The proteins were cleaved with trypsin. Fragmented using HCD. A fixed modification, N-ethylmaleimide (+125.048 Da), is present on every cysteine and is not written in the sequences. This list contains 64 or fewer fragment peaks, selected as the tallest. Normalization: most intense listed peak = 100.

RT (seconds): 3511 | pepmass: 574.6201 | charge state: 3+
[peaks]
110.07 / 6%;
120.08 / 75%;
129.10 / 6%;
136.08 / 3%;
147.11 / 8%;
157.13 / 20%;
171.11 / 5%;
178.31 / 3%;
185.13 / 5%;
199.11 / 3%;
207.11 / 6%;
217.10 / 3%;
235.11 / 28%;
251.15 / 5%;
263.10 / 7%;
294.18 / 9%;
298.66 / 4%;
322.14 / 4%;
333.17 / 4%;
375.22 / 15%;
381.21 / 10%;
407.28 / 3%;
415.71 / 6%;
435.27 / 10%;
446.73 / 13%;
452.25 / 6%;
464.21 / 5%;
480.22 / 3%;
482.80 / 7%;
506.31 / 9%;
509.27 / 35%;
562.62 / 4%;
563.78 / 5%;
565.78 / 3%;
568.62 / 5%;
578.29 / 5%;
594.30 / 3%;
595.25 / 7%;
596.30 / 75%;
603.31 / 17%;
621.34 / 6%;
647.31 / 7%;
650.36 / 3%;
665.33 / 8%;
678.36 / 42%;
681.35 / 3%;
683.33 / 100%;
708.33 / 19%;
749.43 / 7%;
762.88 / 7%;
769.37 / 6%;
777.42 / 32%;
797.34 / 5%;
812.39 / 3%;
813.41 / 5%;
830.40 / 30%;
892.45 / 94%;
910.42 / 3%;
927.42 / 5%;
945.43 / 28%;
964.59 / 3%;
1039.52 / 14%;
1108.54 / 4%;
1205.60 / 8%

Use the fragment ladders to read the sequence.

The precursor's neutral mass is 1720.838 Da, given m/z 574.6201 and charge 3+.

y ladder, read from the C-terminal end, beginning with water plus a proton (19.018):
y1 147.11: +128.09 = K
y2 294.18: +147.07 = F
y3 381.21: +87.03 = S
y4 452.25: +71.04 = A
y5 509.27: +57.02 = G
y6 596.30: +87.03 = S
y7 683.33: +87.03 = S
y8 830.40: +147.07 = F
y9 945.43: +115.03 = D
Remaining mass between the last y ion and MH+: 776.42 = a stretch that the mass alone does not identify

Take a proton (1.007) as the start and read the b series from the N-terminus:
b2 185.13: +184.12 = a gap (could be A + L/I, in either order)
b4 435.27: +250.14 = a gap (could be H + L/I, in either order)
b5 506.31: +71.04 = A
b6 621.34: +115.03 = D
b7 678.36: +57.02 = G
b8 777.42: +99.06 = V
b9 892.45: +115.03 = D
b10 1039.52: +147.07 = F

The steps fix [184.12][250.14]ADGVDFSSGASFK, where a mass stands for residues that they leave open.

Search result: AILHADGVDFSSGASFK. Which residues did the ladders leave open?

The gap of 184.12 is AI, calculated 184.121.
The gap of 250.14 is LH, calculated 250.143.
Calculated mass 1720.842 Da; observed 1720.838 Da.

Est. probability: 99%
Ion assignments: imm. H (110.07), imm. F (120.08), y1-H2O (129.10), y1 (147.11), a2 (157.13), b2 (185.13), internal-FS-CO (207.11), internal-FS-H2O (217.10), internal-FS (235.11), internal-LH (251.15), internal-DF (263.10), y2 (294.18), y6²⁺ (298.66), internal-FSS (322.14), y7-H2O²⁺ (333.17), y3 (381.21), a4 (407.28), y8²⁺ (415.71), b4 (435.27), b9²⁺ (446.73), y4 (452.25), y9-H2O²⁺ (464.21), b5 (506.31), y5 (509.27), b11²⁺ (563.78), prec-H2O³⁺ (568.62), y6-H2O (578.29), y6 (596.30), b6 (621.34), a7 (650.36), y7-H2O (665.33), b7 (678.36), y7 (683.33), a8 (749.43), y15²⁺ (769.37), b8 (777.42), y8-H2O (812.39), y8 (830.40), b9 (892.45), y9-H2O (927.42), y9 (945.43), b10 (1039.52), b11-H2O (1108.54)